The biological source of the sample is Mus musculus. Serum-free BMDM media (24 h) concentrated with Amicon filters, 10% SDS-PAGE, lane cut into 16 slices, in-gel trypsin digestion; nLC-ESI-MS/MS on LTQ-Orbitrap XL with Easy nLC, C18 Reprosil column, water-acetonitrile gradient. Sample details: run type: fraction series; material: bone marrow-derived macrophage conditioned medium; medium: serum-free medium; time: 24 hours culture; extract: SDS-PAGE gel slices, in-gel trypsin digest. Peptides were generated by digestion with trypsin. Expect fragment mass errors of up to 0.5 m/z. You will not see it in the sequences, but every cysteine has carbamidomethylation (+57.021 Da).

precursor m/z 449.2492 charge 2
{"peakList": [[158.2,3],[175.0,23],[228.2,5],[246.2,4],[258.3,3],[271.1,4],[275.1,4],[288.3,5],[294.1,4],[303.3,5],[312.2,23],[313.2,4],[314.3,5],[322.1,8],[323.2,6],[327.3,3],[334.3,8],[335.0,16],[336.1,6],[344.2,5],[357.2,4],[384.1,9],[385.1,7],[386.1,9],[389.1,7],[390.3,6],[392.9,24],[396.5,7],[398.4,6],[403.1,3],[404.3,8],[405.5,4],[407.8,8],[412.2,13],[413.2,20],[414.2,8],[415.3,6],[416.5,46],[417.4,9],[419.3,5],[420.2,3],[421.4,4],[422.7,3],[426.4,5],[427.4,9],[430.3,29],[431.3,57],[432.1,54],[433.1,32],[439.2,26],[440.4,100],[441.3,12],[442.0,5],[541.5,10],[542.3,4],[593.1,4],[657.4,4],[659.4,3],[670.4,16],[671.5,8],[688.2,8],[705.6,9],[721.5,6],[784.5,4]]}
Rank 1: INETKHR - fairly confident, 95%
Chemical formula: C37H64N14O12 | Calculated monoisotopic mass: 896.4828 Da | Precursor error: +1.2 ppm | Explained intensity: 16% | Bond coverage: 5 of 6 | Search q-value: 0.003 | From protein: FGGY carbohydrate kinase domain-containing protein (Fggy, A2AJL3) | Residues: 127-133 | Measured neutral mass: 896.484 Da | Stretches of unproven order: T4-K5
Interpreted peaks:
- 158.2: y1-NH3
- 175.0: y1
- 228.2: b2
- 312.2: y2
- 357.2: b3
- 392.9: y6²⁺
- 541.5: y4
- 542.3: y4 iso1
- 670.4: y5
- 671.5: y5 iso1
- 784.5: y6